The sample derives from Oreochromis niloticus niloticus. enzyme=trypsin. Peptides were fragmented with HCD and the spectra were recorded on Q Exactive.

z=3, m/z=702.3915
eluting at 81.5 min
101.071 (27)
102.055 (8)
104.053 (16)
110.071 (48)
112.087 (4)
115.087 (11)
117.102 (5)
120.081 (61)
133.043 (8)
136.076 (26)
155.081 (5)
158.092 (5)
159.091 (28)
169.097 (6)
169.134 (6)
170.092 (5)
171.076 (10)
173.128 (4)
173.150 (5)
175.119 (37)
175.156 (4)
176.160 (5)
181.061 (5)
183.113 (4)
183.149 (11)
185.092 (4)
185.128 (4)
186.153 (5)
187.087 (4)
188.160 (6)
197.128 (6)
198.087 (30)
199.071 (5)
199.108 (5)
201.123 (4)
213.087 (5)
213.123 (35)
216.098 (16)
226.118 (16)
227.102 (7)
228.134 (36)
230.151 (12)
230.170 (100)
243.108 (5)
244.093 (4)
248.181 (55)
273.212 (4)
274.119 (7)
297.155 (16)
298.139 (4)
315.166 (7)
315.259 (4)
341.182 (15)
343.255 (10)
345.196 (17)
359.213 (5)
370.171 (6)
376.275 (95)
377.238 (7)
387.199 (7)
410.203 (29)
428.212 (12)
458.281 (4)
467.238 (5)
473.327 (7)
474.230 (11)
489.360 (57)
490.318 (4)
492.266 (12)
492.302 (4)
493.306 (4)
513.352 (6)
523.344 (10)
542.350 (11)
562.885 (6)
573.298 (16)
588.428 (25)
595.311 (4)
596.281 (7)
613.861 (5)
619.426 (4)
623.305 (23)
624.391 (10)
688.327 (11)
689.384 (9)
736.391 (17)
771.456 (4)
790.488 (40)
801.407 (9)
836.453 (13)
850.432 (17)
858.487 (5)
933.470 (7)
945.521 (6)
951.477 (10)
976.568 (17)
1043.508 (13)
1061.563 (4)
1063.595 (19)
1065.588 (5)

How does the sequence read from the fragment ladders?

The 3+ precursor at m/z 702.3915 corresponds to a neutral mass of 2104.153 Da.

y series, read from the C-terminus, beginning at water plus a proton (19.018):
y1 376.275: +357.257 = K(+229.16)
y2 523.344: +147.069 = F
y3 624.391: +101.047 = T
y4 771.456: +147.065 = F
y5 858.487: +87.031 = S
y6 945.521: +87.034 = S
Mass difference, last y ion to MH+: 1159.64 = residues left unassigned

Reading the b ions from the N-terminus, with a proton (1.007) as the start:
b1 343.255: +342.248 = L/I with the terminal +229.16
b3 542.350: +199.095 = possibly A + Q (order not shown)
b4 689.384: +147.034 = M(+15.99)
b5 836.453: +147.069 = F
b7 1061.563: +225.110 = possibly P + Q (order not shown)

Between the cleavages of b 1061.563 and y 945.521, by the precursor mass: 99.08 = V

What the steps support is (tmt)-L(199.095 Da)M(ox)F(225.110 Da)VSSFTFK(tmt); they leave the rest open. I and L are not distinguished.

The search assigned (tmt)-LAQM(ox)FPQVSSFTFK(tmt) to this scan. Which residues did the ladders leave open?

199.095 = AQ (calculated 199.096)
225.110 = PQ (calculated 225.111)
Its calculated mass is 2104.143 Da, and the precursor gives 2104.153.

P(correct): 0.99
Ions assigned: intact tag at 230.170 | y1 at 376.275 | imm F at 120.081 | imm Q at 101.071 | imm M at 104.053 | b5 at 836.453 | b3 at 542.350 | y2 at 523.344 | b1 at 343.255 | y3 at 624.391 | b4 at 689.384 | y6 at 945.521 | y5 at 858.487 | y4 at 771.456 | b7 at 1061.563 | a1 at 315.259
Further peaks fit a co-eluting peptide: (tmt)-DFMINTINQLDVSPDR/3 at m/z 703.03, with y1 at 175.119 | y3 at 387.199 | y4 at 474.230 | b2 at 492.266 | y5 at 573.298 | b3 at 623.305 | y6 at 688.327 | b4 at 736.391 | y7 at 801.407 | b5 at 850.432 | b6 at 951.477 | y9 at 1043.508